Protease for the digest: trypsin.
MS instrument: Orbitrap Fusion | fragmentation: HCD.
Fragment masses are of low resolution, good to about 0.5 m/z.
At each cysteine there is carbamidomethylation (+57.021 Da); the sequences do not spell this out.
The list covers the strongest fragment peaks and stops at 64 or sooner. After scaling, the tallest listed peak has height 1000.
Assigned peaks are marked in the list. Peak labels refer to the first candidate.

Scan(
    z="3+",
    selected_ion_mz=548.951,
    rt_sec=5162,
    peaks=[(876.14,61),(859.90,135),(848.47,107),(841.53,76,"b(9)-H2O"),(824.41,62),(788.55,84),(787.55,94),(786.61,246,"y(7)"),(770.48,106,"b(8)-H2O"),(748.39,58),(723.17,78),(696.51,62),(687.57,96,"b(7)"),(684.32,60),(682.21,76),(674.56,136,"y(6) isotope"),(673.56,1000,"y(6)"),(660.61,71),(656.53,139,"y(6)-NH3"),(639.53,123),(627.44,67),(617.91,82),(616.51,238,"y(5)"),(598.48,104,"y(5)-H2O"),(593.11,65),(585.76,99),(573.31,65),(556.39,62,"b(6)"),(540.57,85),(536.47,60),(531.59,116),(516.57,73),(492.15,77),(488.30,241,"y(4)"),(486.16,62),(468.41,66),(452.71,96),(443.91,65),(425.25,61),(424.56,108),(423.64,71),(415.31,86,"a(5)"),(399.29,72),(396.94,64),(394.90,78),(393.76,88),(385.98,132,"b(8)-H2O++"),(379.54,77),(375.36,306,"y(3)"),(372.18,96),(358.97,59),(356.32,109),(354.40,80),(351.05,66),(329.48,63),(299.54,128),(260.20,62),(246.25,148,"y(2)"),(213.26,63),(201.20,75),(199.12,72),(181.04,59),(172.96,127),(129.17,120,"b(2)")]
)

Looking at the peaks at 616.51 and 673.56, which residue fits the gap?
With a residue mass of 57.02, glycine (G) matches the gap of 57.05.

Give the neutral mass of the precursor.
The calculation (m/z − 1.00728) × 3 returns 1643.831 Da.

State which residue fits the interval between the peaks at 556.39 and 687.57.
Difference 131.18, in line with methionine (M) (residue mass 131.04).

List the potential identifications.
AGAQDLMTAIGQIEAR (confidence 99%)

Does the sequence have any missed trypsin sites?
The peptide contains none.